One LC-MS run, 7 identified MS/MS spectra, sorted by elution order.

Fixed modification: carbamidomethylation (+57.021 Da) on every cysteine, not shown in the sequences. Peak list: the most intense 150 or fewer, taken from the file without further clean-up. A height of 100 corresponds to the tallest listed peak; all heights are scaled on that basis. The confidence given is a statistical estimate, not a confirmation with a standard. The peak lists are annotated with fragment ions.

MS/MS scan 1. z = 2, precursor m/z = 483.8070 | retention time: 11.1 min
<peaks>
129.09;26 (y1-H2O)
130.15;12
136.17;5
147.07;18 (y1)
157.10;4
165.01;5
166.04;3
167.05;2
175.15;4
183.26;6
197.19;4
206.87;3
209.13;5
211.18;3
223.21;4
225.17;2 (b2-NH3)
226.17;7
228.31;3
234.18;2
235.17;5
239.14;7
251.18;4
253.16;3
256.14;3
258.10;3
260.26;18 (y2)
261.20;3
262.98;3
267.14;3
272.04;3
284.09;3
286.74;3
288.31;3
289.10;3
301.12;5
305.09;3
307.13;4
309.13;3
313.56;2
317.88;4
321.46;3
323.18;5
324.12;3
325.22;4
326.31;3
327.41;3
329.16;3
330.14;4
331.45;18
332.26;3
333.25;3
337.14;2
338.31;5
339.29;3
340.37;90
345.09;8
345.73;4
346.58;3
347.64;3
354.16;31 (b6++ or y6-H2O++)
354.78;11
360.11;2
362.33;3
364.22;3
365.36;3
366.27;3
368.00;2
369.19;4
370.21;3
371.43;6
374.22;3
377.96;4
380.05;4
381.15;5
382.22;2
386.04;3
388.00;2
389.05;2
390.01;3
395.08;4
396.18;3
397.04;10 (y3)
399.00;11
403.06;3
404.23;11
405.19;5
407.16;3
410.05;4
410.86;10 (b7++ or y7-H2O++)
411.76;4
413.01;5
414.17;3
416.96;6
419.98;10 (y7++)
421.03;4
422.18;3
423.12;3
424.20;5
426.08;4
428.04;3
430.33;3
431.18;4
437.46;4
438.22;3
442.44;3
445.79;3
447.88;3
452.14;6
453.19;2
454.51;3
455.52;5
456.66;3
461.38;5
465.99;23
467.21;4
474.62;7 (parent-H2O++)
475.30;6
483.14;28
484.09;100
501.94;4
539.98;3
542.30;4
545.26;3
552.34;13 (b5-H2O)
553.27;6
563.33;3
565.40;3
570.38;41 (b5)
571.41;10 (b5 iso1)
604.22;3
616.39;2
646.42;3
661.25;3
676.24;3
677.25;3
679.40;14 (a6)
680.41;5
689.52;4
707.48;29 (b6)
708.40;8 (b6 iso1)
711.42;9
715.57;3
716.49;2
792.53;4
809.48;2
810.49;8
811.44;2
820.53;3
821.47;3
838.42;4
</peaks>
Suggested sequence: KLLSQHLK - strong

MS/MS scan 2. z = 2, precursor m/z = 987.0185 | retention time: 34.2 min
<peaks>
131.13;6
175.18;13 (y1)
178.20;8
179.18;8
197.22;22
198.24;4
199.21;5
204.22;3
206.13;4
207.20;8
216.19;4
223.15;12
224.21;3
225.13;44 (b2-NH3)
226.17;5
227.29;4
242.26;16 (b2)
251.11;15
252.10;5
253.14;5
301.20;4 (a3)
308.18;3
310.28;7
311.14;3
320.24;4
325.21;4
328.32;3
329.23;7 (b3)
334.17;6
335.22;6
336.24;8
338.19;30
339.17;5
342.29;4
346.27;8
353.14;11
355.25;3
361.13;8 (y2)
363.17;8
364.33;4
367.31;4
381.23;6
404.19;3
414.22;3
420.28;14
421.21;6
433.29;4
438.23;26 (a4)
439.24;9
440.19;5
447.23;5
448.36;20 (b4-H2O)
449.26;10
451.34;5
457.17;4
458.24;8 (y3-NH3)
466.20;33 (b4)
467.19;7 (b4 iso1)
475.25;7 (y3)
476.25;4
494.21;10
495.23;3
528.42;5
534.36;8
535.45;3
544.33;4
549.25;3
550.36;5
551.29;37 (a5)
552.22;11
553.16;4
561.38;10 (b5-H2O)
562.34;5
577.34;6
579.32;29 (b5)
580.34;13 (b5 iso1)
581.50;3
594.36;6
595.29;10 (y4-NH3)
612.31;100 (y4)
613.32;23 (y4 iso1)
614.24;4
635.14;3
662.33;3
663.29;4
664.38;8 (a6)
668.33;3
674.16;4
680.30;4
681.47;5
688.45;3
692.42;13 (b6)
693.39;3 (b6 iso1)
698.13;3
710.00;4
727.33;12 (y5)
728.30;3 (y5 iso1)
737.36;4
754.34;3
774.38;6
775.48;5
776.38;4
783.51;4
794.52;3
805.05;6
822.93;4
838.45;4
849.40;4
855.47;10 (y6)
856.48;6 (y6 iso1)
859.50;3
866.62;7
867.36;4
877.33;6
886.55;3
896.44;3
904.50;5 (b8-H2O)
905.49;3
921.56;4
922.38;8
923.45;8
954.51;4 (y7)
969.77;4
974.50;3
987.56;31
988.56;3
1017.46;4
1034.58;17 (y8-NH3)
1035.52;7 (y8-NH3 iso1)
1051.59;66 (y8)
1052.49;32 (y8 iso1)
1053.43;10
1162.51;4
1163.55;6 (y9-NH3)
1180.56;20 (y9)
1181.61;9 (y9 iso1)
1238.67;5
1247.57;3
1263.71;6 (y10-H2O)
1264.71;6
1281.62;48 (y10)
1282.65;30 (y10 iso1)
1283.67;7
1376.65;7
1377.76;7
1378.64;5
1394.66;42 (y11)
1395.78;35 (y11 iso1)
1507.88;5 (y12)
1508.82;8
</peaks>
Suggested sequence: LQSHLLTEPVKDHNWR - very strong

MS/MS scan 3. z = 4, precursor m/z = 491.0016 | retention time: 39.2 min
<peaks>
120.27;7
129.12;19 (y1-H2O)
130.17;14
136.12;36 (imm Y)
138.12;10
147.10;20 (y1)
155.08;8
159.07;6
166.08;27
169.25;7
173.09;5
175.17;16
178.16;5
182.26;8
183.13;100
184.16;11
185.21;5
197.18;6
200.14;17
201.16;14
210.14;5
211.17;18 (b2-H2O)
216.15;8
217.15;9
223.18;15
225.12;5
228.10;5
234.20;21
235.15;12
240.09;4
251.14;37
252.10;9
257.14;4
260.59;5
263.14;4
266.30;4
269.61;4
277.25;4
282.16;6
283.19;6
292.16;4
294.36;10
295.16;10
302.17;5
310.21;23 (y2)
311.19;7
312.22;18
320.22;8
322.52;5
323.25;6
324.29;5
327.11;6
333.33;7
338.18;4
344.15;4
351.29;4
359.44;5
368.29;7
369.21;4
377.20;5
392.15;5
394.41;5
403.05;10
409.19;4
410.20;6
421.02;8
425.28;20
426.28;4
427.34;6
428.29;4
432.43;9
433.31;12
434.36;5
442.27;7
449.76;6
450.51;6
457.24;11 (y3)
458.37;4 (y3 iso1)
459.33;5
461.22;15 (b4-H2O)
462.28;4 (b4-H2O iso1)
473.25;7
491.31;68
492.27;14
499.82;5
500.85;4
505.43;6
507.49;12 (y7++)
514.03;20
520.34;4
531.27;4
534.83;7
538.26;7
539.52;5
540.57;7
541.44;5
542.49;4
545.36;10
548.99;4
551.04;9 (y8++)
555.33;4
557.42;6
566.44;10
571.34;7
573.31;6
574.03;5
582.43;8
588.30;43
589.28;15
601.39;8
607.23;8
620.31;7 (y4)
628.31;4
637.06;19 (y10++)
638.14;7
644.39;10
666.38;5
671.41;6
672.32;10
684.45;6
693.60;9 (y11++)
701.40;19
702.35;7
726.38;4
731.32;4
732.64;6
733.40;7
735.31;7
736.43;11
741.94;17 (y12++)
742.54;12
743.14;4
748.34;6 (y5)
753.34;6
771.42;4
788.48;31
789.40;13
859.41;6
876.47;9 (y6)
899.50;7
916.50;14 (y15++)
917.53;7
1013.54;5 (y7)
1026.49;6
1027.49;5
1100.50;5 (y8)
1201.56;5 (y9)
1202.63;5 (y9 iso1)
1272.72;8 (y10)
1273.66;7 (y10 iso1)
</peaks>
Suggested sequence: EVIHPLATSHQQYFYK - very strong

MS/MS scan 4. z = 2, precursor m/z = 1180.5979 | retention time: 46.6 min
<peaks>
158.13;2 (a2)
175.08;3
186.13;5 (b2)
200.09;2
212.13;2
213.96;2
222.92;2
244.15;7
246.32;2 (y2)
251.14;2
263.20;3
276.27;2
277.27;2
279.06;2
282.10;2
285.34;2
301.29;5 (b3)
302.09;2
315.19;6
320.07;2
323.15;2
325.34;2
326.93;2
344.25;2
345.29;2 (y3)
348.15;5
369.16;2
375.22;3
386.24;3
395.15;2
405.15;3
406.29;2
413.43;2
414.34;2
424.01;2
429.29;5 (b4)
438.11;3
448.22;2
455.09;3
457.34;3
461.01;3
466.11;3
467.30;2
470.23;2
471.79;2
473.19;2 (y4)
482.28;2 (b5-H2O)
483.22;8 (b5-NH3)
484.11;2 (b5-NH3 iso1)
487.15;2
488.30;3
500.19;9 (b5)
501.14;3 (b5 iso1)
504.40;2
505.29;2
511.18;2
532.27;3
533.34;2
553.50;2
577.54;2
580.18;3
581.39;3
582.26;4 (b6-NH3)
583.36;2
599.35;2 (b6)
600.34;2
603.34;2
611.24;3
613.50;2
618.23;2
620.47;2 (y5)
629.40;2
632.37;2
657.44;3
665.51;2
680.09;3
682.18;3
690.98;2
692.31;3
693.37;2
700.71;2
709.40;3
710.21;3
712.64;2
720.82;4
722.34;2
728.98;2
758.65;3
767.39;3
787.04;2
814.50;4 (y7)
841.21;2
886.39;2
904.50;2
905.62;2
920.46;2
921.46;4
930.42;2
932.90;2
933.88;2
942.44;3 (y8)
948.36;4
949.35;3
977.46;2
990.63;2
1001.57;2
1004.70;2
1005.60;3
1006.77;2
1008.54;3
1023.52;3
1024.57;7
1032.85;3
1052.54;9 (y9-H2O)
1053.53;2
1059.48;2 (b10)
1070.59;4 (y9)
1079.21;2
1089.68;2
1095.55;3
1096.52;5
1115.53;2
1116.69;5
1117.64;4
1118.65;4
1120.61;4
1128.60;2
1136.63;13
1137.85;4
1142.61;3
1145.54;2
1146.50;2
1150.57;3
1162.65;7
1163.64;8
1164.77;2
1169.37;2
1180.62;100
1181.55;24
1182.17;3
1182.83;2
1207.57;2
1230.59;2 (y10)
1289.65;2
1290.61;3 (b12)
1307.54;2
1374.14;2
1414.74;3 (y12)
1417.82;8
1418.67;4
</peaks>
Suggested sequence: NADQAVPLHLACQQGHFQVVK - very strong

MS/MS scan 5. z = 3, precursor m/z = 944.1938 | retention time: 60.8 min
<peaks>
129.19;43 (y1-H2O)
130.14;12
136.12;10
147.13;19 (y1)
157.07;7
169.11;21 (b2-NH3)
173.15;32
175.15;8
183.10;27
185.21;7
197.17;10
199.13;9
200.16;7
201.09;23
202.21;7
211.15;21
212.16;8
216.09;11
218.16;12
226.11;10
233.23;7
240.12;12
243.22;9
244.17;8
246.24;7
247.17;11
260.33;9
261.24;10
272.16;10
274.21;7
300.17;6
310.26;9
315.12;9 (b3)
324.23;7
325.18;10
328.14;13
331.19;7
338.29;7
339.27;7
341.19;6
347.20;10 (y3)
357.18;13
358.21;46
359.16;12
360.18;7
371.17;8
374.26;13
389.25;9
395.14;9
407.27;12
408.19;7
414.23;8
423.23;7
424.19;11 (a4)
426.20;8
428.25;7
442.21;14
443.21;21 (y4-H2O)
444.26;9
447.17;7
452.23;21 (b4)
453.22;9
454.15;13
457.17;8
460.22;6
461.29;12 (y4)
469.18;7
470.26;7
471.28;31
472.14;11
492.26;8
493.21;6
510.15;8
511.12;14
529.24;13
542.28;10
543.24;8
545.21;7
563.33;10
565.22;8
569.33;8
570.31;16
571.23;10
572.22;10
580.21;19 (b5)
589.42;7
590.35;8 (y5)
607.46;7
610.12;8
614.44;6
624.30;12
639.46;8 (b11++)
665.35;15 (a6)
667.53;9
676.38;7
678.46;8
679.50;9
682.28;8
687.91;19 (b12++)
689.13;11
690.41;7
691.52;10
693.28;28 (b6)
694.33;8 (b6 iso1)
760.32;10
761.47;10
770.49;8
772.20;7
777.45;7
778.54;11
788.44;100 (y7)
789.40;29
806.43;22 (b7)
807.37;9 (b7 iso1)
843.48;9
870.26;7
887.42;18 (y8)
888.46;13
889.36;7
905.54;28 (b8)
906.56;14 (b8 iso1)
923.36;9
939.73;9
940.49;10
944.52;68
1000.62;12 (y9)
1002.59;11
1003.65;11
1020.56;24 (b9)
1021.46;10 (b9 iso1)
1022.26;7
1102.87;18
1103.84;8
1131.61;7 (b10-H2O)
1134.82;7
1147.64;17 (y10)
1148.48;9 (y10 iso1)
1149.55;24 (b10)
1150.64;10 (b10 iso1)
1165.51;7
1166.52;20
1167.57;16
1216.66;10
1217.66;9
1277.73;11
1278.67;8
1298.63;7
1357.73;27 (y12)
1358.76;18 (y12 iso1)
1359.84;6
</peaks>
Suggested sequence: KGEHQILVDEKPVPIFLVPTENSIK - very strong

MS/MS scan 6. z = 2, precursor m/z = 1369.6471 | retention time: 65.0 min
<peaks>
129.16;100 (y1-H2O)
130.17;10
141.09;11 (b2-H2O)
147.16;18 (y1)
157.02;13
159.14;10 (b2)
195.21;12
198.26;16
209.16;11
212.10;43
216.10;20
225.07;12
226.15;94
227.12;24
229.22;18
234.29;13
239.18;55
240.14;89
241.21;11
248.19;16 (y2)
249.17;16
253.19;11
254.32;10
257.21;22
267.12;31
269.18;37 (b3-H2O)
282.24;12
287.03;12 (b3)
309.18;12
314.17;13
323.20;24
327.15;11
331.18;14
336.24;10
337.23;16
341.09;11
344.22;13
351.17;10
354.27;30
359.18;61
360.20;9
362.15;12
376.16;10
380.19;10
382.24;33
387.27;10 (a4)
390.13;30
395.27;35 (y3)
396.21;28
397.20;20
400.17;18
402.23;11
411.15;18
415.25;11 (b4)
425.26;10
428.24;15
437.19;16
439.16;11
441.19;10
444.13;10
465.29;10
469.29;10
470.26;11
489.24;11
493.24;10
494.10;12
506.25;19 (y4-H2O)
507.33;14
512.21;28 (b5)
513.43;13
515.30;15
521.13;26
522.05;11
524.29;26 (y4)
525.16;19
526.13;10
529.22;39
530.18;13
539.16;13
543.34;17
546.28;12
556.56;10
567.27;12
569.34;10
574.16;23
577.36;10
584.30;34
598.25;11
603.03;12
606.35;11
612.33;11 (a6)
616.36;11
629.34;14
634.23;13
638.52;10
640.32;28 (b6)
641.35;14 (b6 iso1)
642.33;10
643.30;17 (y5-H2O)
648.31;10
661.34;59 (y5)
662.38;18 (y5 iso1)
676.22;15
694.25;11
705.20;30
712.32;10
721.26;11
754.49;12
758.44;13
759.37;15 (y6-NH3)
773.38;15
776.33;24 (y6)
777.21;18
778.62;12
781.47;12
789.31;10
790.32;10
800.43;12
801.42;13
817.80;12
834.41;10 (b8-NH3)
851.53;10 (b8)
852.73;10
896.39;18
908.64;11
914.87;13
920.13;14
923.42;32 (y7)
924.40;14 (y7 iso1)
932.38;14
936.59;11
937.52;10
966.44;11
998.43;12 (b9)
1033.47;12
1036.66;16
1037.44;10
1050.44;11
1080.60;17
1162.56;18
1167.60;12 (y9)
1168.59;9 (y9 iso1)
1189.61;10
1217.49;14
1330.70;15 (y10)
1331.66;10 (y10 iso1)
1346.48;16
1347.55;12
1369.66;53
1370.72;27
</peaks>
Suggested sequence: ASQKPQPNFPSPEYMIFDHEFTK - very strong

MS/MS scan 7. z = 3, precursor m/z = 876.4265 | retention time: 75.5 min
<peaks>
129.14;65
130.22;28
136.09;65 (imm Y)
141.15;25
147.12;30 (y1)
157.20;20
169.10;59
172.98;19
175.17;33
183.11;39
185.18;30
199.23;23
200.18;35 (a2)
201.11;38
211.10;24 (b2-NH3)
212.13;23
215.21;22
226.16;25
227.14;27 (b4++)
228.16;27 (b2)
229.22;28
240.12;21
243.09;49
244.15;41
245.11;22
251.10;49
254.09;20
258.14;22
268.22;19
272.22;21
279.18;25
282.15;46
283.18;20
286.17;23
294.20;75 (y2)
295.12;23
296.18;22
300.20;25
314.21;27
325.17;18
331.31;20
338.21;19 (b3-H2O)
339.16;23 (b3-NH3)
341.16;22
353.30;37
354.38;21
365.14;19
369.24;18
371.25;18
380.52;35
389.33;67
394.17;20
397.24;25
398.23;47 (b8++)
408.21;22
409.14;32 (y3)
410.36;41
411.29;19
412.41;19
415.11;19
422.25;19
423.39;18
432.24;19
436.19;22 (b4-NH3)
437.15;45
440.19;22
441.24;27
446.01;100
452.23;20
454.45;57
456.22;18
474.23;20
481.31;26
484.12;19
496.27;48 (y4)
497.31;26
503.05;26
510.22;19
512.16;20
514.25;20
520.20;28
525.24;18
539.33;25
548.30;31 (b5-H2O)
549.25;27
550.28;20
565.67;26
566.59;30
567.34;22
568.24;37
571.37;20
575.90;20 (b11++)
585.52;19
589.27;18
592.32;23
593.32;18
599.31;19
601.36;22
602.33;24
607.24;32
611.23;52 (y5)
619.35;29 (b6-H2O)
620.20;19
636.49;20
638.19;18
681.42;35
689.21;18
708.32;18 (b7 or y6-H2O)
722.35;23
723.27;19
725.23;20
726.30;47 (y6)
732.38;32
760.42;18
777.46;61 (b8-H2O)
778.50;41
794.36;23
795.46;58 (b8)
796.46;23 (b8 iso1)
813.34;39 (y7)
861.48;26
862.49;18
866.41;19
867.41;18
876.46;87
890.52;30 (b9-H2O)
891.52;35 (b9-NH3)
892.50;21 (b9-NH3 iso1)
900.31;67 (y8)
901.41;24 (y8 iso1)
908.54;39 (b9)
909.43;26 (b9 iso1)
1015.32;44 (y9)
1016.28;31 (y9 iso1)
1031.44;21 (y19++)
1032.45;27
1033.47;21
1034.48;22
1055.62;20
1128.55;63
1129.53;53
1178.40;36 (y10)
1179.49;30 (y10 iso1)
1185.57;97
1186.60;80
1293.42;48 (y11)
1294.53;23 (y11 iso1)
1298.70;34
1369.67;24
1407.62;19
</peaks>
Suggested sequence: QVKPLAASLLEALDYDSSDDSDFK - very strong

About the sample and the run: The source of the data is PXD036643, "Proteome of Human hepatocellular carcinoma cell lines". The origin of the sample is Homo sapiens. Cells lysed in T-PER with sonication, FASP trypsin digestion, high-pH reversed-phase tip fractionation into six fractions; nanoLC C18 80-min gradient on Orbitrap Fusion Lumos, DDA with HCD and ion-trap MS2. Sample conditions: run type: fraction series; strain: HCCLM3; material: cultured cells; health: hepatocellular carcinoma; medium: DMEM with 10% fetal bovine serum; extract: whole-cell lysate tryptic peptides, high-pH reversed-phase fractionated; fraction: 5. Proteins were subjected to digestion with trypsin. Which fragmentation method? HCD. Low-resolution MS/MS; allow 0.5 m/z on fragment masses.